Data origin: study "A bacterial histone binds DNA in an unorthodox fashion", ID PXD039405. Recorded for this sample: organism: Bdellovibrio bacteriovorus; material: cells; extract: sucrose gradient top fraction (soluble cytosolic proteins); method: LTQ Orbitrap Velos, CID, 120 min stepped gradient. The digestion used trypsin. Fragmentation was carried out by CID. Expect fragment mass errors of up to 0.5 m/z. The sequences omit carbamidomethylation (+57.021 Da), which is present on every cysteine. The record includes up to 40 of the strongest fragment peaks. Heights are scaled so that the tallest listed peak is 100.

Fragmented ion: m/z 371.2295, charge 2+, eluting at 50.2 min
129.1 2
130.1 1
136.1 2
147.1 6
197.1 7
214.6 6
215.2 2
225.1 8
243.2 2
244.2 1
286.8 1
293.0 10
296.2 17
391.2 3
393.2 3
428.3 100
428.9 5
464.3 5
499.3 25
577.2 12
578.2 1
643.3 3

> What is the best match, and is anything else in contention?
EIAPALK
ID confidence: fairly high, 95%
Alternative assignments: none close

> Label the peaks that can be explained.
y1 147.1, y4 428.3, y4^2+ 214.6, y5 499.3, b2-H2O 225.1, b3-H2O 296.2, b4-H2O 393.2, b5-H2O 464.3, b6-H2O 577.2, b6-H2O isotope 578.2

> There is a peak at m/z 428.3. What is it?
The peak at m/z 428.3 is assigned to y4, which represents the last 4 residues (PALK), charge 1+.

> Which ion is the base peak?
For m/z 428.3, the assignment is y4: the last 4 residues (PALK), charge 1+.

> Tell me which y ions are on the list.
y1, y4 and y5.

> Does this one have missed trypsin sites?
None present.